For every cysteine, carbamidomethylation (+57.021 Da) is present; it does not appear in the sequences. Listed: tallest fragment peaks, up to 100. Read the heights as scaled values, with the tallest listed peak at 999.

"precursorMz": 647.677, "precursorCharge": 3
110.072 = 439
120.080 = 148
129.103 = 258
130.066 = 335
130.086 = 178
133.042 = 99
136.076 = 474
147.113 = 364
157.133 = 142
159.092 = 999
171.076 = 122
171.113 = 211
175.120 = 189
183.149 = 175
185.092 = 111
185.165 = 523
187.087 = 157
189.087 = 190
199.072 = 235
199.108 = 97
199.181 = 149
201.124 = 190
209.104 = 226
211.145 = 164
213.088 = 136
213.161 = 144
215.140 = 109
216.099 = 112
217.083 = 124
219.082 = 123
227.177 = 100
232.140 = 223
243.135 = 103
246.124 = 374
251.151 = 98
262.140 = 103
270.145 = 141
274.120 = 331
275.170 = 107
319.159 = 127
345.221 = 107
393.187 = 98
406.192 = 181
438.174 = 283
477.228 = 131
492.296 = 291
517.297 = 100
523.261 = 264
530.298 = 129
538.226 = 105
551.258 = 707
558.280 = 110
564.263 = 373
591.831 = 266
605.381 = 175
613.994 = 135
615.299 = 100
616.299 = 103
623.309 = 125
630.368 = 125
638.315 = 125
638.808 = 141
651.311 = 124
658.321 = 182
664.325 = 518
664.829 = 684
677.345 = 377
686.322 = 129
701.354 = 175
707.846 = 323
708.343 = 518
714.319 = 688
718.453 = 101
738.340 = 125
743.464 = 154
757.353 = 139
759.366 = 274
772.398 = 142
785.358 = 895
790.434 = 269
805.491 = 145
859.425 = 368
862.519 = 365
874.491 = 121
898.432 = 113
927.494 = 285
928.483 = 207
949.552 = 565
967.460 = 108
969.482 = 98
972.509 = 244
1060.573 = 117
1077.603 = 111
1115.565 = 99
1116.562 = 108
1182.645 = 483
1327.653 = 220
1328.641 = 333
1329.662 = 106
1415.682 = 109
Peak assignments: 147.113 [y1] | 701.354 [y7] | 772.398 [y8] | 859.425 [y9] | 972.509 [y10] | 1182.645 [y12] | 591.831 [y12++] | 613.994 [y18+++] | 199.108 [b2] | 759.366 [b7] | 129.103 [y1-H2O] | 130.086 [y1-NH3] | 171.113 [a2] | 110.072 [Imm-H] | 133.042 [Imm-C(cam)]
Top hit: TPCSSLLPLLSAHTATSGK, 0.90
Formula: C83H141N23O28S
Monoisotopic mass: 1940.0037 Da
Intensity explained: 16%
Backbone bonds with an ion: 8 of 18
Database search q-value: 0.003
Taxon: Bos taurus
Measured neutral mass: 1940.009 Da
Residues the ladder does not order: C3-L7, P8-L9, H13-G18
Looks chimeric with: DTQSGSLLFIGR (2+, m/z 647.34): 175.120 [y1] | 217.083 [b2] | 232.140 [y2] | 345.221 [y3] | 805.491 [y7] | 862.519 [y8] | 1077.603 [y10]

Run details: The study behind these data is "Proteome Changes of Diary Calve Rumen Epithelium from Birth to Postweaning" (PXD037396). The sample was obtained from Bos taurus. Sample conditions: strain: Holstein; material: rumen epithelium. The protease used was trypsin. The peptide ions were fragmented by HCD; the mass spectrometer was Q Exactive HF.